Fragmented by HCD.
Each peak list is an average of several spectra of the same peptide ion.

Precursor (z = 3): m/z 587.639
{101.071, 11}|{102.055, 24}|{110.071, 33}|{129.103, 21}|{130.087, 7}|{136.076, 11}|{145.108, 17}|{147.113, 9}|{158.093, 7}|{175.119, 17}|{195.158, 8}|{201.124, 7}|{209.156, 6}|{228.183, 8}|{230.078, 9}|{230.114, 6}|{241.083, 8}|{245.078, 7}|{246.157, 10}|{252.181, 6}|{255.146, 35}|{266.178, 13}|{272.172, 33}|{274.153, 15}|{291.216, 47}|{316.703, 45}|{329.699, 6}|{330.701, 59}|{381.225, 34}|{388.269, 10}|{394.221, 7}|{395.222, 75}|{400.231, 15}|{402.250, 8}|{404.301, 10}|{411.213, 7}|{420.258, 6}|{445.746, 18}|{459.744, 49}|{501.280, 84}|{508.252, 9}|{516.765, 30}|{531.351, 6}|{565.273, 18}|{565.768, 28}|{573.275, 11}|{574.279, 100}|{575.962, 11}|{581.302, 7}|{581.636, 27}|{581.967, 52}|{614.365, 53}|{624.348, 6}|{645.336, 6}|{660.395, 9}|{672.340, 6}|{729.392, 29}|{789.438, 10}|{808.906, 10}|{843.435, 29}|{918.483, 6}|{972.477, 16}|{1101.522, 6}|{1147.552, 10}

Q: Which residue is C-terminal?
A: Arginine, symbol R.

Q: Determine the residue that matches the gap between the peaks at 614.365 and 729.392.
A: The separation is 115.027, consistent with aspartate (D) at residue mass 115.027.

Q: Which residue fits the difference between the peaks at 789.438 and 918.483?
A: They sit 129.045 apart, and that matches glutamate (E) (residue mass 129.043).

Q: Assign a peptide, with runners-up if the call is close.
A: [+144.1021]-K[+144.1021]NEEENDITQPR - 99%

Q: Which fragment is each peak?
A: 101.071 -> immonium Q | 102.055 -> immonium E | 145.108 -> intact tag | 158.093 -> y1-NH3+ | 175.119 -> y1+ | 209.156 -> b1++ | 230.078 -> internal-ND | 230.114 -> internal-TQ | 255.146 -> y2-NH3+ | 266.178 -> b2++ | 272.172 -> y2+ | 330.701 -> b3++ | 395.222 -> b4++ | 400.231 -> y3+ | 459.744 -> b5++ | 501.280 -> y4+ | 508.252 -> b6-NH3++ | 516.765 -> b6++ | 531.351 -> b2+ | 565.273 -> b7-H2O++ | 565.768 -> b7-NH3++ | 574.279 -> b7++ | 581.636 -> p-H2O+++ | 581.967 -> p-NH3+++ | 614.365 -> y5+ | 660.395 -> b3+ | 672.340 -> b9-H2O++ | 729.392 -> y6+ | 789.438 -> b4+ | 843.435 -> y7+ | 918.483 -> b5+ | 972.477 -> y8+ | 1101.522 -> y9+ | 1147.552 -> b7+

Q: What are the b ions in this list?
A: b1, b2, b3, b4, b5, b6 and b7.

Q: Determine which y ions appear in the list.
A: y1, y2, y3, y4, y5, y6, y7, y8 and y9.